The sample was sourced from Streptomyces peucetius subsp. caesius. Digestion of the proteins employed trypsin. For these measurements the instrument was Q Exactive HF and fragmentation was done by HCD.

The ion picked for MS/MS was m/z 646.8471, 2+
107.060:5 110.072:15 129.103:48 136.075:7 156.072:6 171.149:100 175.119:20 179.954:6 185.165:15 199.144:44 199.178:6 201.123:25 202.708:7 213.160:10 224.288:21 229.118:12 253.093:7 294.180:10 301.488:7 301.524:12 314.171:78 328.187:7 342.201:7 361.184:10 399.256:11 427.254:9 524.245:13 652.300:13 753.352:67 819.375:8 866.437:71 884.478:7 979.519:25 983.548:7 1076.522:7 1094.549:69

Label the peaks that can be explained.
175.119 (y1+ +R) | 361.184 (y3+ +GE) | 524.245 (y4+ +Y) | 652.300 (y5+ +Q) | 753.352 (y6+ +T) | 866.437 (y7+ +L) | 979.519 (y8+ +I) | 1094.549 (y9+ +D) | 199.144 (b2+ +VV) | 314.171 (b3+ +D) | 427.254 (b4+ +I) | 171.149 (a2+) | 201.123 (int(DI-CO)) | 229.118 (int(DI)) | 328.187 (int(VDI)) | 342.201 (int(DIL)) | 136.075 (imm. Y)

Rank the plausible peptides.
* VVDILTQYGER | confident

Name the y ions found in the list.
y1, y3, y4, y5, y6, y7, y8 and y9.